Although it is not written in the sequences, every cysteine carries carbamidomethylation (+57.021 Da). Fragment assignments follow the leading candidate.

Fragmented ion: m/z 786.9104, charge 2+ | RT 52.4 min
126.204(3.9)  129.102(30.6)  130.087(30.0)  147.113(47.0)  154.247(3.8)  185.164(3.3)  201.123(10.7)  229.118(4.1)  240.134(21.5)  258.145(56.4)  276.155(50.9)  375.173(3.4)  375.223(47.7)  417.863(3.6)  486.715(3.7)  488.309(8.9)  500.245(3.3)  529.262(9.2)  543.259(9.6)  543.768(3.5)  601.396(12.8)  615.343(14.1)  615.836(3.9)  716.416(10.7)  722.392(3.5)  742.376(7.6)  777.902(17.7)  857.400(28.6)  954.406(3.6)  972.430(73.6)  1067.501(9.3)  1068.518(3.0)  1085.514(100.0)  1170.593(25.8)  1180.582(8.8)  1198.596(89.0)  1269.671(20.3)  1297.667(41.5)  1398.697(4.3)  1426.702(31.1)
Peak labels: 147.113 y1 +K | 276.155 y2 +E | 375.223 y3 +V | 488.309 y4 +I | 601.396 y5 +L | 716.416 y6 +D | 615.343 y10^2+ | 722.392 y12^2+ +VD | 229.118 b2 +EV | 500.245 b4 +DR | 742.376 b6 +LE | 857.400 b7 +D | 972.430 b8 +D | 486.715 b8^2+ | 1085.514 b9 +L | 543.259 b9^2+ | 1198.596 b10 +I | 1297.667 b11 +V | 1426.702 b12 +E | 129.102 y1-18 | 130.087 y1-17 | 258.145 y2-18 | 954.406 b8-18 | 1067.501 b9-18 | 1180.582 b10-18 | 201.123 a2 | 1269.671 a11 | 777.902 p-18^2+
Possible peptides:
- EVDRLEDDLIVEK (confidence 99%)
PTMs: none; Chemical formula: C67H113N17O26; Monoisotopic mass: 1571.8043 Da; Precursor mass error: +1.3 ppm; Share of listed intensity explained: 90%; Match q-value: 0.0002; From protein: Tropomyosin-1, isoforms 33/34 (Tm1, P49455); Observed mass: 1571.806 Da

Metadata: Species: Drosophila melanogaster. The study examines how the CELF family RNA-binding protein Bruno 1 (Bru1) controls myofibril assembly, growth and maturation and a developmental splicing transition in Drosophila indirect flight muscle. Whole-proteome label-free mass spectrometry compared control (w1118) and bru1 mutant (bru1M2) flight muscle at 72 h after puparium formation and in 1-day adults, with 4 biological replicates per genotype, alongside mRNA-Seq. Sample details: material: flight muscle. Peptides were produced with trypsin as the protease. The peptide ions were fragmented by HCD; the mass spectrometer was Q Exactive HF.